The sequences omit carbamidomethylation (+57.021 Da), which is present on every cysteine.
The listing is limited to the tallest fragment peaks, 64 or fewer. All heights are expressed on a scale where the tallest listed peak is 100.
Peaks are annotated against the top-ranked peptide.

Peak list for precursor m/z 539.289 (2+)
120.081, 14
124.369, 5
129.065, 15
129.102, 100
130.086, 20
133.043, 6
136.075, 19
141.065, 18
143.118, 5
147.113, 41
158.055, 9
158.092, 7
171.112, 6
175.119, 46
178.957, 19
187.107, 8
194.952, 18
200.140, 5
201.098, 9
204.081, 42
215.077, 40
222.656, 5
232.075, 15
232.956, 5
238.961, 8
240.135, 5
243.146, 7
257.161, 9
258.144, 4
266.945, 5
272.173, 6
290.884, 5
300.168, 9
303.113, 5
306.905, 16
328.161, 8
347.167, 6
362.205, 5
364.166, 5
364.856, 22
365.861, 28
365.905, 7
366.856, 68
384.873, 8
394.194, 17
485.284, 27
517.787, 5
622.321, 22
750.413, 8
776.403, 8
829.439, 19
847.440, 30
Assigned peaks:
y1+	147.113
y3+	362.205
y5+	622.321
y6+	750.413
b2+	158.055
b3+	215.077
b4+	328.161
y1-H2O+	129.102
y1-NH3+	130.086
y2-H2O+	257.161
y2-NH3+	258.144
a4+	300.168
immonium Y	136.075
Rank 1: (carb)-GGGIKPYSQK
Certainty: 0.85
Competing matches: another sequence or form (confidence 0.15)
Modifications: carbamylation on the N-terminus | Chemical formula: C47H76N14O15 | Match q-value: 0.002 | Neutral mass: 1076.563 Da | Order taken from the database: G1-G2, P6-Y7, S8-Q9

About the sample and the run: The sample comes from Arabidopsis thaliana. Sample details: material: seedlings; genotype: expressing LTi6b-GFP; treatment: control bait LTi6b-GFP; time: 10 days old; extract: GFP-Trap immunoprecipitation, on-bead trypsin digest. The digesting enzyme was trypsin. Run on Q Exactive, fragmented with HCD.